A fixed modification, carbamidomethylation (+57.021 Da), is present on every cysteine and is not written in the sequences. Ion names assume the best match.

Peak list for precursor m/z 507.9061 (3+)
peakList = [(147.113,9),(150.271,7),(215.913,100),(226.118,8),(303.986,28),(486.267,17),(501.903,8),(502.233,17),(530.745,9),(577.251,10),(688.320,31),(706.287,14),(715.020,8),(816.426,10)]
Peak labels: 147.11 is y1 +K, 577.25 is y5, 706.29 is y6 +E, 486.27 is b4, 688.32 is b6 +SD, 816.43 is b7 +K, 530.75 is b9++ +ED, 501.90 is p-H2O+++, 502.23 is p-NH3+++
Best hit: RLSESDKEDEADK (99%)
Elemental formula: C60H100N18O28
Monoisotopic mass: 1520.6954 Da
Mass error: +0.7 ppm
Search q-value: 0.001
Taxon: Bos taurus
Order not shown by the fragments: R1-E4, S5-D6, E10-D12

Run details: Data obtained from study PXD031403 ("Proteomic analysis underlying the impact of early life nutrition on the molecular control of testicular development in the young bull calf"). Organism: Bos taurus. The peptides result from digestion with trypsin. Instrument: Q Exactive (fragmentation by HCD).